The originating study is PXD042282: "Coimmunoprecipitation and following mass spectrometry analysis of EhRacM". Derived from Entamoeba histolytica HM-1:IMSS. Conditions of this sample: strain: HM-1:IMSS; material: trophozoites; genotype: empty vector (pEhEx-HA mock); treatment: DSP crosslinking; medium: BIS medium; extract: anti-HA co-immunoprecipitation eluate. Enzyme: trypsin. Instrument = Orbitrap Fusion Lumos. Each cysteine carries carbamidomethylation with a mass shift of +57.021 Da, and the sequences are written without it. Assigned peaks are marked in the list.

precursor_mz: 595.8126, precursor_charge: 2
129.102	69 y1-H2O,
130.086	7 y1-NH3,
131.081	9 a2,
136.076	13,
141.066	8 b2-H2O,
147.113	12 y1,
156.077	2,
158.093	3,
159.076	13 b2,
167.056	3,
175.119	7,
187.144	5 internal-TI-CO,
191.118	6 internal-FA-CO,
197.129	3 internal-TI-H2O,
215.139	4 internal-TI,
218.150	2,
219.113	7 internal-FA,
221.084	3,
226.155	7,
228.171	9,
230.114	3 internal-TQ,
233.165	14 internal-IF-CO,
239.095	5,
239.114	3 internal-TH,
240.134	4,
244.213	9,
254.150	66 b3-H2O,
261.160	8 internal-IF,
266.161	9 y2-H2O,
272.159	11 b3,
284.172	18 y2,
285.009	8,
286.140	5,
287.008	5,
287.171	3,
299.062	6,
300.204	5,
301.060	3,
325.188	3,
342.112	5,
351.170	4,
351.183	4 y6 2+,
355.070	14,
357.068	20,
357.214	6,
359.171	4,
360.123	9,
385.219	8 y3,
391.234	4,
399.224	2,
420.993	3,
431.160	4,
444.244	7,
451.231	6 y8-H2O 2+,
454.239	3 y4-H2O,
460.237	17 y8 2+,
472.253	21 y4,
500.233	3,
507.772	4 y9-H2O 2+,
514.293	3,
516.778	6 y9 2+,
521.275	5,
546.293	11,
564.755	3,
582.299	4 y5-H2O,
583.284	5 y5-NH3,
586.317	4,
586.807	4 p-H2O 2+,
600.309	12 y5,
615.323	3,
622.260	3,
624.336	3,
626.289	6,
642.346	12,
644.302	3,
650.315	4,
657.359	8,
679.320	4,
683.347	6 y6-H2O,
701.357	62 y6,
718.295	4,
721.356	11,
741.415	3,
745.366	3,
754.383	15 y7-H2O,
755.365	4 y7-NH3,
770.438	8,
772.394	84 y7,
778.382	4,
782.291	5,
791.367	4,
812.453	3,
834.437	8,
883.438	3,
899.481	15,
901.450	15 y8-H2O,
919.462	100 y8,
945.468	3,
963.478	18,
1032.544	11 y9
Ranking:
* GTIFATQSTHK (confidence 99%)
Chemical formula: C52H83N15O17; Theoretical neutral mass: 1189.6091 Da; Precursor mass error: +1.3 ppm; Bond coverage: 9 of 10; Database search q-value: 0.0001; Order not shown by the fragments: G1-T2